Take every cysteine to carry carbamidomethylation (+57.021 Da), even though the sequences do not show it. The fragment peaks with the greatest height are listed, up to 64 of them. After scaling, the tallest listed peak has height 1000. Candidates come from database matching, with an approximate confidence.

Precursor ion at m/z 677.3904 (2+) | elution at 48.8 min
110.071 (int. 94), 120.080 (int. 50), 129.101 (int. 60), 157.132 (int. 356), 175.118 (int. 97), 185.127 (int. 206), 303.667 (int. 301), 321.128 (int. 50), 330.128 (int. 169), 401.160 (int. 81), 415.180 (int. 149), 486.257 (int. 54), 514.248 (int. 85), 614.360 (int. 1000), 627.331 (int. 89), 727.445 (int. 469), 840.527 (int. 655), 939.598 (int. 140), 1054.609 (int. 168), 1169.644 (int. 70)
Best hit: ALDDVLLPIAASR, 99%
Modifications: none
Elemental formula: C60H104N16O19
Calculated mass: 1352.7664 Da
Share of listed intensity explained: 84%
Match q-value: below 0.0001
Precursor neutral mass: 1352.766 Da
Annotated peaks: 157.132 a(2); 175.118 y(1); 185.127 b(2); 330.128 internal DDV; 415.180 b(4); 514.248 b(5); 614.360 y(6); 627.331 b(6); 727.445 y(7); 840.527 y(8); 939.598 y(9); 1054.609 y(10); 1169.644 y(11)

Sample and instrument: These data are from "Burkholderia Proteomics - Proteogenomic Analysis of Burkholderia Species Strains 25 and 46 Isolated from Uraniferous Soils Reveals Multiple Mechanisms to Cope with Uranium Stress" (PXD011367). organism=Burkholderia sp. H5.7(2011). Conditions of this sample: strain: SRS-46; genome: SAMN08567954; material: cells; treatment: uranyl nitrate; dose: 1000 µM uranium; time: 1 day; medium: 4 M medium with 0.04% yeast extract. enzyme=trypsin. Mass spectrometer: Q Exactive.